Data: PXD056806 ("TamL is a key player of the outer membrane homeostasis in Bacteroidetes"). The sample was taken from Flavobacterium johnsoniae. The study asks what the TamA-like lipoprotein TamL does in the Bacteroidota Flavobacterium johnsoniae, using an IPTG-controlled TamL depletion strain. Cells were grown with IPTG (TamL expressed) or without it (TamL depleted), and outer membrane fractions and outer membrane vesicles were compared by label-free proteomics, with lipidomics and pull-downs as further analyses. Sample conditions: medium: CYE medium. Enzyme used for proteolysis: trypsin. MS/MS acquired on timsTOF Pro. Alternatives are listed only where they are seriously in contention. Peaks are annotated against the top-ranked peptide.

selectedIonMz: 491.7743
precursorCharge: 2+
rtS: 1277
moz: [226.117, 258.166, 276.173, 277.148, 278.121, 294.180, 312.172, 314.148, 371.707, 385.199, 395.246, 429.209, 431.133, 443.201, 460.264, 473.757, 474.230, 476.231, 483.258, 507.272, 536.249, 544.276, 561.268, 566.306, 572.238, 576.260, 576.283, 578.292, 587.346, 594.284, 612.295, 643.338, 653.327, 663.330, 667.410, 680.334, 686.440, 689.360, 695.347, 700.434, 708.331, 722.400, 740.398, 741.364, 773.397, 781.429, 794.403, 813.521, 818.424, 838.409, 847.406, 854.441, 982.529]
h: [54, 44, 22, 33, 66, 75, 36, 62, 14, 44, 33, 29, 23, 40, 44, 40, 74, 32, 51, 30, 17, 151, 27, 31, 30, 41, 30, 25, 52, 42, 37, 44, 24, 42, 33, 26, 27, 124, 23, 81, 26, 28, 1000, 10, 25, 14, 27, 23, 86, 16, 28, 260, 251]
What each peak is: y2 +FK at 294.18 | y4 +YS at 544.28 | y5 +V at 643.34 | y6 +P at 740.40 | y7 +N at 854.44 | b6 at 689.36 | b2-NH3 at 226.12 | b7-H2O at 818.42 | prec-NH3++ at 483.26 | prec at 982.53
Candidate peptides:
1) KNPVYSFK | high
Elemental formula: C47H71N11O12 | Theoretical neutral mass: 981.5284 Da | Error: +5.8 ppm | Intensity explained: 59% | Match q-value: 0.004 | Protein: Fused isobutyryl-CoA mutase (icmF, A0A1J7CIH4) | Location: 533-540 | Cleavage: one end was not made by the enzyme | Stretches of unproven order: Y5-S6, F7-K8